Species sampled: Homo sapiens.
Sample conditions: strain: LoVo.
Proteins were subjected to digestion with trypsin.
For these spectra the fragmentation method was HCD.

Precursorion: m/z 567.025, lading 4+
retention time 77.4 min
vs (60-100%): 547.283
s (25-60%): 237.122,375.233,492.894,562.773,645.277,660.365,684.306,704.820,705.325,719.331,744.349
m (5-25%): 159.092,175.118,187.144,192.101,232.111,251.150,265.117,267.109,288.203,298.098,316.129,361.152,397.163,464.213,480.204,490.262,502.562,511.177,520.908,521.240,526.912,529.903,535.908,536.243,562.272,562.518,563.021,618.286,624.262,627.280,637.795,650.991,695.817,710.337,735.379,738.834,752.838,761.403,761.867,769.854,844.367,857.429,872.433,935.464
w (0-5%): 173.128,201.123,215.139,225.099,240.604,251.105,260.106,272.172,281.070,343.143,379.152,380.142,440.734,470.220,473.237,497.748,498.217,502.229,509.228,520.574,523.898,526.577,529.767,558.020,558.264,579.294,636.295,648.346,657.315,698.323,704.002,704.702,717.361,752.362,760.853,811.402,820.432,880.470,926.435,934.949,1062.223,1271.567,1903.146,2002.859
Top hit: HC[Carbamidomethyl]VTFVLHEEDHTLGN[Deamidated]SLR
Confidence: 99%
PTMs: carbamidomethylation on C2 and deamidation on N16; Molecular formula: C97H149N29O32S; Calculated monoisotopic mass: 2264.0644 Da; Taxon: Homo sapiens; Neutral mass: 2264.071 Da; Order taken from the database: H1-C2, E10-D11
Matched peaks:
- 173.128: VT-28 internal
- 175.118: y1
- 187.144: TL-28 internal
- 201.123: VT internal
- 215.139: TL internal
- 232.111: C[Carbamidomethyl]V-28 internal
- 237.122: y4-17^2
- 240.604: b4-18^2
- 251.150: LH internal
- 260.106: C[Carbamidomethyl]V internal
- 267.109: HE internal
- 288.203: y2
- 298.098: b2
- 343.143: C[Carbamidomethyl]VT-18 internal
- 361.152: C[Carbamidomethyl]VT internal
- 375.233: y3
- 379.152: b3-18
- 397.163: b3
- 440.734: y8-18^2
- 470.220: y12^3
- 473.237: y4-17
- 480.204: b4-18
- 490.262: y4
- 497.748: b8^2
- 498.217: b4
- 502.229: b12^3
- 511.177: HEED internal
- 535.908: b13^3
- 536.243: b13^3 iso1
- 547.283: y5
- 562.272: b9^2
- 562.518: parent-18^4
- 562.773: parent-17^4
- 563.021: parent-17^4 iso1
- 627.280: b5-18
- 636.295: y11^2
- 645.277: b5
- 660.365: y6
- 684.306: b11^2
- 695.817: y12-18^2
- 704.820: y12^2
- 705.325: y12^2 iso1
- 744.349: b6
- 752.362: y13-18^2
- 752.838: b12^2
- 761.403: y7
- 857.429: b7
- 880.470: y8-18
- 926.435: y16-17^2
- 934.949: y16^2
- 1271.567: y11